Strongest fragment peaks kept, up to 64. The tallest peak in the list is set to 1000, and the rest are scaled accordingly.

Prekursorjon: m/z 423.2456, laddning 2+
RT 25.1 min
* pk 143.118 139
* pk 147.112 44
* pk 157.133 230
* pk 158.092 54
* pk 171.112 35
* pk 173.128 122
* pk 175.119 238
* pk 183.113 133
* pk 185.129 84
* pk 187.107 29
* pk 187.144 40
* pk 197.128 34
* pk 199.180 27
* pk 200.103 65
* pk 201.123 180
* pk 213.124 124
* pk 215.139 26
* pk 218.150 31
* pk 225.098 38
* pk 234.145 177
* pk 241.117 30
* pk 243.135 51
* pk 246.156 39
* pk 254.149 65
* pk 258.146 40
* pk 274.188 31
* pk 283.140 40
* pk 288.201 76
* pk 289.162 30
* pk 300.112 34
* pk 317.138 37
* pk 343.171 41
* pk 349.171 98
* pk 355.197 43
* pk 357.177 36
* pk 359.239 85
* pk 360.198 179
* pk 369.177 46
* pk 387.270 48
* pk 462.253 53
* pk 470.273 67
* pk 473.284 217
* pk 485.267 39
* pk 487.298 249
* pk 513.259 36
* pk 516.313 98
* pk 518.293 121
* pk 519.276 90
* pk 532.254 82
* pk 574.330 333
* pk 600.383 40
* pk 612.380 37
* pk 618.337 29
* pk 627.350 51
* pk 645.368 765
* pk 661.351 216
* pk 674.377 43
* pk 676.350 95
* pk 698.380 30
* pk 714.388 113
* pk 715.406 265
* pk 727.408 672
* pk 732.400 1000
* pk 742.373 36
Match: LSAGSAALR (high); or LSASGAALR (very low)
Cleavages seen: 6 of 8
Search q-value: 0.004
From protein: F-box only protein 15 (FBXO15, Q8NCQ5)
Residues: 46-54
Precursor neutral mass: 844.477 Da
Order not shown by the fragments: G4-A6
Peak identities for the leading candidate:
* pk 143.118 139 <?>
* pk 147.112 44 <?>
* pk 157.133 230 <int. AL-CO>
* pk 158.092 54 <y1-NH3>
* pk 171.112 35 <?>
* pk 173.128 122 <a2>
* pk 175.119 238 <y1>
* pk 183.113 133 <b2-H2O>
* pk 185.129 84 <int. AL>
* pk 187.107 29 <?>
* pk 187.144 40 <?>
* pk 197.128 34 <?>
* pk 199.180 27 <?>
* pk 200.103 65 <?>
* pk 201.123 180 <b2>
* pk 213.124 124 <?>
* pk 215.139 26 <?>
* pk 218.150 31 <?>
* pk 225.098 38 <?>
* pk 234.145 177 <?>
* pk 241.117 30 <?>
* pk 243.135 51 <?>
* pk 246.156 39 <?>
* pk 254.149 65 <b3-H2O>
* pk 258.146 40 <?>
* pk 274.188 31 <?>
* pk 283.140 40 <?>
* pk 288.201 76 <y2>
* pk 289.162 30 <?>
* pk 300.112 34 <?>
* pk 317.138 37 <?>
* pk 343.171 41 <?>
* pk 349.171 98 <?>
* pk 355.197 43 <?>
* pk 357.177 36 <?>
* pk 359.239 85 <y3>
* pk 360.198 179 <?>
* pk 369.177 46 <?>
* pk 387.270 48 <?>
* pk 462.253 53 <?>
* pk 470.273 67 <?>
* pk 473.284 217 <?>
* pk 485.267 39 <?>
* pk 487.298 249 <?>
* pk 513.259 36 <?>
* pk 516.313 98 <?>
* pk 518.293 121 <?>
* pk 519.276 90 <?>
* pk 532.254 82 <?>
* pk 574.330 333 <y6>
* pk 600.383 40 <?>
* pk 612.380 37 <?>
* pk 618.337 29 <?>
* pk 627.350 51 <?>
* pk 645.368 765 <y7>
* pk 661.351 216 <?>
* pk 674.377 43 <?>
* pk 676.350 95 <?>
* pk 698.380 30 <?>
* pk 714.388 113 <y8-H2O>
* pk 715.406 265 <?>
* pk 727.408 672 <?>
* pk 732.400 1000 <y8>
* pk 742.373 36 <?>

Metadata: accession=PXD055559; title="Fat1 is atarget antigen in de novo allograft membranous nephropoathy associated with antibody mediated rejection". Sample source (organism): Homo sapiens. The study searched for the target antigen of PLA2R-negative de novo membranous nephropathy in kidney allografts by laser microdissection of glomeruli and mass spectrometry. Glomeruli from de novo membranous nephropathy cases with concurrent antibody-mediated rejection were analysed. Sample details: material: kidney allograft glomeruli (laser-microdissected, FFPE). The proteins had been digested by trypsin. Instrument = Q Exactive.